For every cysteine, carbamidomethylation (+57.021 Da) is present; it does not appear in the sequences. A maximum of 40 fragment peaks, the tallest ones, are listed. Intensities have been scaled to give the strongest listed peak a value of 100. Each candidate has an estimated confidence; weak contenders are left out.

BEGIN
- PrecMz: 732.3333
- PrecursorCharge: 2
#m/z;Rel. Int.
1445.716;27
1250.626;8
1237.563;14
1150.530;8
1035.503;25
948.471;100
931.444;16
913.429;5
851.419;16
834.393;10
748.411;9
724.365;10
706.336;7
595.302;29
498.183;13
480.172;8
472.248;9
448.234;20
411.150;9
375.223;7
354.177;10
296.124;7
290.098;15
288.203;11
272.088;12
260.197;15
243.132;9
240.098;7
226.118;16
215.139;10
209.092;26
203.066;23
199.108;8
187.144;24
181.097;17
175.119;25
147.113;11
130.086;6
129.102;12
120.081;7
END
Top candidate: EPSDSPQQFCLR [99%]
Explained intensity: 69% | Residues the ladder does not order: E1-P2
Fragment matches: 948.471 y7 | 595.302 y4 | 209.092 b2-H2O | 1035.503 y8 | 175.119 y1 | 203.066 int. SD | 448.234 y3 | 226.118 int. PQ | 851.419 y6 | 931.444 y7-NH3 | 290.098 int. SDS | 1237.563 y10 | 498.183 b5-H2O | 272.088 int. SDS-H2O | 288.203 y2 | 834.393 y6-NH3 | 354.177 int. PQQ | 411.150 b4-H2O | 199.108 a2 | 1150.530 y9 | 706.336 y5-NH3 | 120.081 imm F | 296.124 b3-H2O

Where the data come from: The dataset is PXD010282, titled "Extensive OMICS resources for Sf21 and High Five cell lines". Species in the dataset: Spodoptera frugiperda and Trichoplusia ni. Conditions of this sample: strain: Sf21; material: cells; extract: tryptic peptides, high pH reversed-phase prefractionated; method: MaxQuant Andromeda peak list, HCD FTMS. Peptides were generated by digestion with trypsin. Where isotope peaks gave a fragment's charge, it was converted to its singly charged m/z.